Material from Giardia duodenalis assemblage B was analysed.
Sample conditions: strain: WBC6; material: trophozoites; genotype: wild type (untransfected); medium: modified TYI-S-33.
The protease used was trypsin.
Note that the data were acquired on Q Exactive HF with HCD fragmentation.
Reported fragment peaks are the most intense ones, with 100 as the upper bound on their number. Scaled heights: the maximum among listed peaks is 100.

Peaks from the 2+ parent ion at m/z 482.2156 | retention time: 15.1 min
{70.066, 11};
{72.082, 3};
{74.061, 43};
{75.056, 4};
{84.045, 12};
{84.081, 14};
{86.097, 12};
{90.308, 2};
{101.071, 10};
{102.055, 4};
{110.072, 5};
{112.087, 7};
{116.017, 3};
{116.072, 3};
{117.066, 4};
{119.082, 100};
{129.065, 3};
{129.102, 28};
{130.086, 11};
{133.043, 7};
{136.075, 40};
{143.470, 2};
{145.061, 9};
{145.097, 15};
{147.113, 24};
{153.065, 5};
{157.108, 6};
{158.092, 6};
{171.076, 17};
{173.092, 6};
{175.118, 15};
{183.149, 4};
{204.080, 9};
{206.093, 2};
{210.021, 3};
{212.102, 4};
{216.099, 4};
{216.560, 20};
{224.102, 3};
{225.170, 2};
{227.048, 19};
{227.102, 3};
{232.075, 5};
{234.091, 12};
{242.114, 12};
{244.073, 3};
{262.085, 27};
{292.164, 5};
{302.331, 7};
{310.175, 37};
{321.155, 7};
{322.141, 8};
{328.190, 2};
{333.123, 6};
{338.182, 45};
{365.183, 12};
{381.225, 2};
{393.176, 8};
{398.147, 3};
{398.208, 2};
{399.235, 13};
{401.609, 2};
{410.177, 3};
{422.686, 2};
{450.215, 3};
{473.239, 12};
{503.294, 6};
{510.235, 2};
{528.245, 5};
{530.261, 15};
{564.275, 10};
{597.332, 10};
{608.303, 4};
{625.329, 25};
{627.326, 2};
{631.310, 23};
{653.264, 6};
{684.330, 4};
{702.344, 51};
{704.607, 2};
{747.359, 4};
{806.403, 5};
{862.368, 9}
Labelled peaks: 147.11 -> y1+ +K; 310.18 -> y2+ +Y; 473.24 -> y3+ +Y; 530.26 -> y4+ +G; 631.31 -> y5+ +T; 702.34 -> y6+ +A; 862.37 -> y7+ +C[+57.0215]; 262.09 -> b2+ +TC[+57.0215]; 333.12 -> b3+ +A; 129.10 -> y1-H2O+; 130.09 -> y1-NH3+; 292.16 -> y2-H2O+; 684.33 -> y6-H2O+; 422.69 -> y7-H2O++; 244.07 -> b2-H2O+; 74.06 -> a1+; 234.09 -> a2+; 322.14 -> internal-TGY; 393.18 -> internal-ATGY; 84.08 -> Imm-K-NH3; 133.04 -> Imm-C(cam); 136.08 -> Imm-Y
Ranked matches:
  TC[+57.0215]ATGYYK (0.99)
Theoretical neutral mass: 962.4168 Da | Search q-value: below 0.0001 | Measured neutral mass: 962.417 Da | Order not fixed by the main ion series: none
Likely interfering peptide: RIEPEYR (2+, m/z 481.76): 175.12 -> y1+; 338.18 -> y2+; 399.24 -> b3+; 564.28 -> y4+; 625.33 -> b5+; 806.40 -> y6+